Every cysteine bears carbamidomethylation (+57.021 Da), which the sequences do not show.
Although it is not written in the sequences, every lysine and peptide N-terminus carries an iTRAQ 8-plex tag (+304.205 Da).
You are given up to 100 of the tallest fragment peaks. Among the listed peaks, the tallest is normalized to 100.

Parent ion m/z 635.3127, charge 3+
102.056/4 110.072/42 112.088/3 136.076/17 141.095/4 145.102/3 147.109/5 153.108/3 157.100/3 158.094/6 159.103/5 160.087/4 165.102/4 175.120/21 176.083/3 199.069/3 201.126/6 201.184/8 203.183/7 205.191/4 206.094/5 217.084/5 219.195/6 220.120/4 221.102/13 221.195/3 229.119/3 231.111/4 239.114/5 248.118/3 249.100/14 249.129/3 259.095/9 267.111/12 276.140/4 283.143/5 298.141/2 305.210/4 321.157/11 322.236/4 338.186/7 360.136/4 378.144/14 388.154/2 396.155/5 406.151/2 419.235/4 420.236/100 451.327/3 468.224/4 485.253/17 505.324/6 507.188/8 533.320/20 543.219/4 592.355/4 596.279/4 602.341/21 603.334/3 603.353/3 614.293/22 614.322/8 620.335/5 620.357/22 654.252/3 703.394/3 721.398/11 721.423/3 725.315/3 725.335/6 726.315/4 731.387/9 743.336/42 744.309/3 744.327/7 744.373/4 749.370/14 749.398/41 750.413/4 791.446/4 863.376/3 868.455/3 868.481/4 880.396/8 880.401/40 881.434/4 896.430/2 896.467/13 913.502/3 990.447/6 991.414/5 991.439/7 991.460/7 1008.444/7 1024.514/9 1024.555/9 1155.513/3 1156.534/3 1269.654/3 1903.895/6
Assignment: DISEFQHEEFYR [near certain]
Chemical formula: C79[13C]7H122N21[15N]O27
Calculated monoisotopic mass: 1902.9055 Da
Error: +5.7 ppm
Bonds covered: 11 of 11
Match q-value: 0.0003
Protein: Heat shock protein 75 kDa, mitochondrial (Trap1, Q9CQN1)
Protein's organism: Mus musculus
Precursor neutral mass: 1902.916 Da
Ions assigned: {"y1": 175.120, "y2": 338.186, "y3": 485.253, "y4": 614.293, "y5": 743.336, "y6": 880.396, "y7": 1008.444, "y8": 1155.513, "b1": 420.236, "b2": 533.320, "b3": 620.357, "b4": 749.398, "b5": 896.467, "b6": 1024.514, "y1-NH3": 158.094, "y2-NH3": 321.157, "y3-NH3": 468.224, "y4-H2O": 596.279, "y5-H2O": 725.315, "y5-NH3": 726.315, "y6-NH3": 863.376, "y7-H2O": 990.447, "y7-NH3": 991.439, "b3-H2O": 602.341, "b4-H2O": 731.387, "a2": 505.324, "a3": 592.355, "a4": 721.398, "internal SE-H2O": 199.069, "internal SE": 217.084, "internal HE-CO": 239.114, "internal HE-H2O": 249.100, "internal HE": 267.111, "internal HEE-H2O": 378.144, "internal HEE": 396.155, "internal HEEF": 543.219, "imm. E": 102.056, "imm. H": 110.072, "imm. R-NH3": 112.088, "imm. Y": 136.076}

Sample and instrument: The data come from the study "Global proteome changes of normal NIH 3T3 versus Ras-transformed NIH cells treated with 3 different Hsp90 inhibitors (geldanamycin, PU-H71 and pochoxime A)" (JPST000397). Sample organism: Mus musculus. Conditions of this sample: material: cultured fibroblast cells; time: 24 h treatment; medium: DMEM with 10% fetal bovine serum; mixed in run: normal NIH-3T3 and Ras-transformed NIH-3T3 cells treated with vehicle (DMSO), geldanamycin, PU-H71 or pochoxime A. Digestion was done with trypsin. The measurements were made on TripleTOF 5600.